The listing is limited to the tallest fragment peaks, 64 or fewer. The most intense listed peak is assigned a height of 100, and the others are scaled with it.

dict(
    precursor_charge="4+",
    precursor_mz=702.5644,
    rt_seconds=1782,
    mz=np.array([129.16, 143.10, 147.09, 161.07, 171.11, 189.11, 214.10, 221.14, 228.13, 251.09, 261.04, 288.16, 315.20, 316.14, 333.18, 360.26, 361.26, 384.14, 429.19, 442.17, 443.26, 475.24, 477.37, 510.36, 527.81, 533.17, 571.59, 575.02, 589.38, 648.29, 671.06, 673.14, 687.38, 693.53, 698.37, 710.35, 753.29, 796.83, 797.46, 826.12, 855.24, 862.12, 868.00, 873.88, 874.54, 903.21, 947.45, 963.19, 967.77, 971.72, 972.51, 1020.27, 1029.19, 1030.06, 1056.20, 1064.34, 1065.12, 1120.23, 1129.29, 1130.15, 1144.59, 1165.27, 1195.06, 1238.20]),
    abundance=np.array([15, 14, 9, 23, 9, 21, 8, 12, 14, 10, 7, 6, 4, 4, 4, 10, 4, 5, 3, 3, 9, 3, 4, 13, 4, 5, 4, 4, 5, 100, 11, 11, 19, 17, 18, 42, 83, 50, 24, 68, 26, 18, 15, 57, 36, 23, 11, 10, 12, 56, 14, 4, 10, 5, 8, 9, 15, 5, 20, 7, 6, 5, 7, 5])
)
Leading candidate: TSGSSMEADPNARPEEEARWEVCQK (very high, 99%)
Chemical formula: C114H179N35O44S2
Calculated mass: 2806.2287 Da
Error: -0.1 ppm
Cleavages seen: 10 of 24
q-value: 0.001
Taxon: Mus musculus
Precursor neutral mass: 2806.228 Da
Residues the ladder does not order: T1-S2, G3-S4, P10-E17, A18-E21, V22-Q24
Fragment assignments:
- 129.16: y1-18
- 147.09: y1
- 161.07: a2
- 171.11: b2-18
- 189.11: b2
- 228.13: b3-18
- 315.20: b4-18
- 333.18: b4
- 360.26: y3-18
- 477.37: y4
- 510.36: y8^2
- 533.17: b6-18
- 589.38: y5-17
- 648.29: y16^3
- 698.37: prec-18^4
- 710.35: y18^3
- 753.29: y19^3
- 796.83: y20^3
- 826.12: y21^3
- 873.88: y23^3
- 963.19: b10 or y16-17^2
- 971.72: y16^2
- 1029.19: y17^2
- 1064.34: y18^2
- 1129.29: y19^2
- 1238.20: y21^2

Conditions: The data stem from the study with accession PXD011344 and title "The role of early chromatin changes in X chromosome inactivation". The sample material stems from Mus musculus. Proteolysis was carried out with trypsin. The spectra come from Orbitrap Fusion, and fragmentation was by HCD. Low-resolution MS/MS; allow 0.5 m/z on fragment masses.